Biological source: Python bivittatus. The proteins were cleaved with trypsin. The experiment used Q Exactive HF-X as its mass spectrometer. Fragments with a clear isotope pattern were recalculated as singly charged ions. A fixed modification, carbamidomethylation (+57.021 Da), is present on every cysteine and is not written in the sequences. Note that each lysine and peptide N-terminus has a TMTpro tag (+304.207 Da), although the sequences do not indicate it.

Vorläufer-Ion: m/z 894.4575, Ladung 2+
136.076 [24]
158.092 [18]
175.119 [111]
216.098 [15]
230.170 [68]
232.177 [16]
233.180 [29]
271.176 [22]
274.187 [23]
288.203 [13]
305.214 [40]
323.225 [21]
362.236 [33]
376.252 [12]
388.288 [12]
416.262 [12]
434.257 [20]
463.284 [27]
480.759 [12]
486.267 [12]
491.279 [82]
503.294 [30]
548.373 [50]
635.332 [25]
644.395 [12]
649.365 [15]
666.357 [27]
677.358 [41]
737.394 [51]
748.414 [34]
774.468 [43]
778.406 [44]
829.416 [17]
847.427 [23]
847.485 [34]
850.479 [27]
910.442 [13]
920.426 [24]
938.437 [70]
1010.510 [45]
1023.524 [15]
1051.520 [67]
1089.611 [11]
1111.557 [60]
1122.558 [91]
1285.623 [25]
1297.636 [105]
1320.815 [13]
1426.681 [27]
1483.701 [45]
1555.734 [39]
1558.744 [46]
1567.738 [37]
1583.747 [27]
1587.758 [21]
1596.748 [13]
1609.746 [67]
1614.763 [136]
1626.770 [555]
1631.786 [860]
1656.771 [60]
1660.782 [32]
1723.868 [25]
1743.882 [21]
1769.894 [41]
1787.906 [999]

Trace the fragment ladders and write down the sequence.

From precursor m/z 894.4575 and charge 2+, the neutral mass comes to 1786.900 Da.

From the C-terminus, the y series, with water plus one proton (19.018) as its origin:
y1 175.119: +156.101 = R
y2 288.203: +113.084 = L/I
y3 416.262: +128.059 = Q
y4 503.294: +87.032 = S
y5 666.357: +163.063 = Y
y6 737.394: +71.037 = A
y7 850.479: +113.085 = L/I
y8 1010.510: +160.031 = C(+57.02)
y9 1111.557: +101.047 = T
y10 1297.636: +186.079 = W
y11 1426.681: +129.045 = E
Gap from the last y ion to MH+: 361.23 = G with the terminal +304.21

b ions, from the N-terminus, starting at a proton (1.007):
b1 362.236: +361.229 = G with the terminal +304.21
b2 491.279: +129.043 = E
b3 677.358: +186.079 = W
b4 778.406: +101.048 = T
b5 938.437: +160.031 = C(+57.02)
b6 1051.520: +113.083 = L/I
b7 1122.558: +71.038 = A
b8 1285.623: +163.065 = Y

Match: GEWTCIAYSQLR, calculated mass 1786.900 Da. The steps do not tell L from I, so the letters chosen there are not shown by the ladders.

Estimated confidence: very high
Fragment ions:
ion	m/z
imm. Y	136.08
y1-NH3	158.09
y1	175.12
y2-NH3	271.18
y2	288.20
intact tag	305.21
b1	362.24
y3	416.26
a2	463.28
y4-NH3	486.27
b2	491.28
y4	503.29
a3	649.37
y5	666.36
b3	677.36
y6	737.39
b4	778.41
y7	850.48
a5	910.44
b5-H2O	920.43
b5	938.44
y8	1010.51
a6	1023.52
b6	1051.52
y9	1111.56
b7	1122.56
b8	1285.62
y10	1297.64
y11	1426.68
parent	1787.91